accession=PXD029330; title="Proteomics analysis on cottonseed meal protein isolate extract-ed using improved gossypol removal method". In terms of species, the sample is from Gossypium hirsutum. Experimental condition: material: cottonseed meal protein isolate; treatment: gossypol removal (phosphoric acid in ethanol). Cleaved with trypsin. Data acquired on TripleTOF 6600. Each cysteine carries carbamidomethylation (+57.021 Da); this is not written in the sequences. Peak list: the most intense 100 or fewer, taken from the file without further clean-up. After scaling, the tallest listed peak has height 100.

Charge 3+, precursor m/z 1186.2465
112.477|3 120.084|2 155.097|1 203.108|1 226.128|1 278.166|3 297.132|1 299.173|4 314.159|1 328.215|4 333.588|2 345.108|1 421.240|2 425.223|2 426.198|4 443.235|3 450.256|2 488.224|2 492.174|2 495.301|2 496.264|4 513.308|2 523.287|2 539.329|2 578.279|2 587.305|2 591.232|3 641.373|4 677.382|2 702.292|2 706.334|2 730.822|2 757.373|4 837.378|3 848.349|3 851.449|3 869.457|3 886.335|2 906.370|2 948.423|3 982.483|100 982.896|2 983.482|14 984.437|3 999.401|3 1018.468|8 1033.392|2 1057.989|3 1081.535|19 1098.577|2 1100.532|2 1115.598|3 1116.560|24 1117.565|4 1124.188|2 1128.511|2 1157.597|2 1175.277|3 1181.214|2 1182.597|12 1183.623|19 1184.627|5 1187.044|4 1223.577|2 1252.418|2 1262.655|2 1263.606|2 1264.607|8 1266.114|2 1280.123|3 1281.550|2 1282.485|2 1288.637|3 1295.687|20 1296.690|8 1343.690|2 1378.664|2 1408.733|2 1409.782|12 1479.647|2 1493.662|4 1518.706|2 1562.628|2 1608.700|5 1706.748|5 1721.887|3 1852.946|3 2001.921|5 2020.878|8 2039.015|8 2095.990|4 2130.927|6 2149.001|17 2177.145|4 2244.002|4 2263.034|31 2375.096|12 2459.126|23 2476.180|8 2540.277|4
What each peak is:
120.084,immonium F
299.173,internal GQL
425.223,y3
492.174,internal FDDN
496.264,y4
523.287,b5-NH3
677.382,b6
757.373,y6
982.483,y8
983.482,y8 13C
1081.535,y9
1116.560,b11
1117.565,b11 13C
1182.597,y10
1263.606,b12
1295.687,y11
1296.690,y11 13C
1378.664,b13
1493.662,b14
1706.748,b16
1721.887,y15
2020.878,b19
2130.927,b20-H2O
2149.001,b20
2244.002,b21-H2O
2375.096,b22
2459.126,b23-NH3
2476.180,b23
2540.277,y22
Proposed sequence: VQVVNHN(-17.03)GDAVFDDNVEQGQLLTVPQNFAFMK
Conf.: 50%
Other contenders: VQVVN(-17.03)HNGDAVFDDNVEQGQLLTVPQNFAFMK, 20%
Precursor neutral mass: 3555.718 Da